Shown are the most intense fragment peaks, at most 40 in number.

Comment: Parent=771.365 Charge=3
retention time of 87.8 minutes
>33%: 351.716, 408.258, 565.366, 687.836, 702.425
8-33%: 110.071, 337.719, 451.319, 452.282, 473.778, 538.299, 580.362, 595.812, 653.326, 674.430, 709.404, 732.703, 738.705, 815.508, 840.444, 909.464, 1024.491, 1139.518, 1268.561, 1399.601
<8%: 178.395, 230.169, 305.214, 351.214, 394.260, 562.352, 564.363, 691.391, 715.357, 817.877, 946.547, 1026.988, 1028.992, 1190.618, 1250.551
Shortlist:
#1 (+304.21)-FLHIMEDDS(+79.97)MEEK(+304.21) [high]
PTMs: a TMTpro tag on the N-terminus, phosphorylation on S9 and a TMTpro tag on K13
Elemental formula: C85[13C]14H157N18[15N]4O34PS2
Calculated mass: 2311.0763 Da
Intensity explained: 90%
Annotation: b3^2 at 351.716, b2 at 565.366, b3 at 702.425, b9-98^2 at 687.836, b4^2 at 408.258, y1 at 451.319, y2 at 580.362, Imm-H at 110.071, y3 at 709.404, y6-98 at 1024.491, b1 at 452.282, y9-98 at 1399.601, y7-98 at 1139.518, b7^2 at 595.812, b4 at 815.508, precursor-98^3 at 738.705, y8-98 at 1268.561, y4 at 840.444, b5^2 at 473.778, b6^2 at 538.299, y5-98 at 909.464, a3 at 674.430, b8^2 at 653.326, b11-98^2 at 817.877, y3-18 at 691.391, intact tag at 305.214, b5 at 946.547, y2-18 at 562.352, b7 at 1190.618

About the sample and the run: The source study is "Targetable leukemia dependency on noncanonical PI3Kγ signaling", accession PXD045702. The material is from Homo sapiens. Conditions of this sample: extract: phosphopeptide enrichment (Fe-NTA). Proteolytic enzyme: trypsin. Recorded with HCD fragmentation (instrument: Orbitrap Fusion Lumos).